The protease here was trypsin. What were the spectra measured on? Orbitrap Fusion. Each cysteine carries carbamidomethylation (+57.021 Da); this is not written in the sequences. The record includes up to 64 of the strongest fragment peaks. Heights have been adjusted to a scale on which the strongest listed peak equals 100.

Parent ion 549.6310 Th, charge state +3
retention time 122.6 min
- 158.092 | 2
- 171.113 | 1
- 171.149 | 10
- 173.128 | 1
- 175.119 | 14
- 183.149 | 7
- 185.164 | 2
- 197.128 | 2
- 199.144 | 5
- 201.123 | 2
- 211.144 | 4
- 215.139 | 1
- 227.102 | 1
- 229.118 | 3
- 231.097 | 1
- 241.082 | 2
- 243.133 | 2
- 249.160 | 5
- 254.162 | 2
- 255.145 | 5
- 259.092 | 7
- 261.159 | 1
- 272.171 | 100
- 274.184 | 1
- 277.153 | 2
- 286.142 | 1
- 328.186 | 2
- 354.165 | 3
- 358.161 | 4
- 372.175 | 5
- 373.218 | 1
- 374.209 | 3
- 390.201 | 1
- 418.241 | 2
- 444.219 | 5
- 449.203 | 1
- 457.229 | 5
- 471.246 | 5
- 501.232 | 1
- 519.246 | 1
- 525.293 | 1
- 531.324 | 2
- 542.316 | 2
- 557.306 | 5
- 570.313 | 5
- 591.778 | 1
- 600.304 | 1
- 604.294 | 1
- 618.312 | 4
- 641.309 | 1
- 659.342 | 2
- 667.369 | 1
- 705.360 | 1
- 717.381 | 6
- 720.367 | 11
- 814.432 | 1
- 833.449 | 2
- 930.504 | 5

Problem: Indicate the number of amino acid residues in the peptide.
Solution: Number of residues: 14.

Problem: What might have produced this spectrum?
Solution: VVEELFPIYLGDPR
Confidence in the match: confident, 99%

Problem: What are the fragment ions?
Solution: 175.119 y1+ +R; 272.171 y2+ +P; 444.219 y4+ +GD; 557.306 y5+ +L; 720.367 y6+ +Y; 833.449 y7+ +I; 930.504 y8+ +P; 199.144 b2+ +VV; 328.186 b3+ +E; 457.229 b4+ +E; 570.313 b5+ +L; 717.381 b6+ +F; 814.432 b7+ +P; 158.092 y1-NH3+; 254.162 y2-H2O+; 255.145 y2-NH3+; 171.149 a2+; 542.316 a5+; 171.113 int LG; 183.149 int PI-CO; 201.123 int VE-CO; 211.144 int PI; 215.139 int EL-CO; 229.118 int VE; 231.097 int EE-CO; 241.082 int EE-H2O; 243.133 int EL; 249.160 int IY-CO; 259.092 int EE; 261.159 int LF; 277.153 int IY; 354.165 int EEL-H2O; 358.161 int VEE; 372.175 int EEL; 374.209 int PIY; 390.201 int ELF; 449.203 int YLGD; 471.246 int VEEL; 519.246 int EELF; 659.342 int PIYLGD

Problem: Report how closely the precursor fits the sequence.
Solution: That is an error of -0.2 ppm, since the calculated m/z is 549.6311.